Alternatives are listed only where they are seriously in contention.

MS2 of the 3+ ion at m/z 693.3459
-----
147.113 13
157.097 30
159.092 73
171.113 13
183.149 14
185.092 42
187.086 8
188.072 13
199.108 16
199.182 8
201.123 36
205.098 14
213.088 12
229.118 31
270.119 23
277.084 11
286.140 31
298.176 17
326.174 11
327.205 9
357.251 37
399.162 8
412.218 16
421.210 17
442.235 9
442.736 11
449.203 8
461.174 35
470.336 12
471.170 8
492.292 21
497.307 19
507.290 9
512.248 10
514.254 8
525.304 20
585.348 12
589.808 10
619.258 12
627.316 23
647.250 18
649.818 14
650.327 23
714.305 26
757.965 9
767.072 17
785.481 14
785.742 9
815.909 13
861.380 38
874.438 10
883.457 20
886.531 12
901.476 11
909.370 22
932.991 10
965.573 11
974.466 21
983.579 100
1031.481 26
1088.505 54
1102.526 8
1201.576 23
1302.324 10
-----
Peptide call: VEGYPSM(ox)EWPTSLDIPLK
Est. probability: 0.99
Modified residues: oxidation on M7 | Molecular formula: C95H144N20O30S | Intensity explained: 41% | Backbone bonds with an ion: 10 of 17 | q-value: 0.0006 | Species: Saccharomyces cerevisiae | Measured neutral mass: 2077.016 Da | Order not shown by the fragments: V1-E2, P5-E8, S12-D14, P16-L17
What each peak is:
-----
147.113 13 = y1+
157.097 30 = none
159.092 73 = Imm-W
171.113 13 = none
183.149 14 = none
185.092 42 = none
187.086 8 = none
188.072 13 = none
199.108 16 = none
199.182 8 = none
201.123 36 = a2+
205.098 14 = none
213.088 12 = none
229.118 31 = b2+
270.119 23 = none
277.084 11 = none
286.140 31 = b3+
298.176 17 = none
326.174 11 = int. DIP
327.205 9 = none
357.251 37 = y3+
399.162 8 = none
412.218 16 = none
421.210 17 = a4+
442.235 9 = none
442.736 11 = none
449.203 8 = b4+
461.174 35 = int. PSM(ox)E
470.336 12 = y4+
471.170 8 = none
492.292 21 = y9++
497.307 19 = none
507.290 9 = none
512.248 10 = none
514.254 8 = int. PTSLD
525.304 20 = none
585.348 12 = none
589.808 10 = none
619.258 12 = none
627.316 23 = none
647.250 18 = int. PSM(ox)EW
649.818 14 = none
650.327 23 = none
714.305 26 = none
757.965 9 = none
767.072 17 = none
785.481 14 = y7+
785.742 9 = none
815.909 13 = none
861.380 38 = none
874.438 10 = none
883.457 20 = none
886.531 12 = y8+
901.476 11 = none
909.370 22 = b8+
932.991 10 = none
965.573 11 = y9-H2O+
974.466 21 = none
983.579 100 = y9+
1031.481 26 = none
1088.505 54 = none
1102.526 8 = none
1201.576 23 = none
1302.324 10 = none
-----

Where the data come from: Sample from Saccharomyces cerevisiae. Experimental condition: treatment: anti-FLAG pull-down (bait Xrn1-FLAG); extract: SDS-PAGE in-gel tryptic digest. Digest: trypsin. The fragmentation method was HCD, and the measurements were made on Q Exactive.